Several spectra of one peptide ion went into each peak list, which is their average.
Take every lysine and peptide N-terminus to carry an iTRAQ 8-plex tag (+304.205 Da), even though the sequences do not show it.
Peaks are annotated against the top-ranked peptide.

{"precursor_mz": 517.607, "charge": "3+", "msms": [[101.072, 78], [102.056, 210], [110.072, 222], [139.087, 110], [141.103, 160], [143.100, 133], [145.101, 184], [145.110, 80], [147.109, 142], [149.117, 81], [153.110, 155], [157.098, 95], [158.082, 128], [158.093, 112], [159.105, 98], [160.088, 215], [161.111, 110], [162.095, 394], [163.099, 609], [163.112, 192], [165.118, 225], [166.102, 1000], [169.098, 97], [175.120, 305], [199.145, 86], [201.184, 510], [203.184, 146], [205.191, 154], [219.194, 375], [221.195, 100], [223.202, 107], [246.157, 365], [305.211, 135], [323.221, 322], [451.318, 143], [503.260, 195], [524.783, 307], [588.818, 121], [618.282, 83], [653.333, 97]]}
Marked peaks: y1 at 175.12, y2 at 246.16, y4 at 503.26, y5 at 618.28, b6^2 at 524.78, b7^2 at 588.82, b8^2 at 653.33, y1-NH3 at 158.09, imm Q at 101.07, imm E at 102.06, whole tag at 305.21
Likeliest peptide: TREELDQEAR
Confidence: 0.99
Could also be: none
Modified residues: only the fixed ones | Formula: C56[13C]7H107N20[15N]O24 | Monoisotopic mass: 1549.8003 Da | Bond coverage: 5 of 9 | Organism: Escherichia coli | Order not shown by the fragments: T1-L5

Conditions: The sample derives from Escherichia coli. Fragmentation: HCD.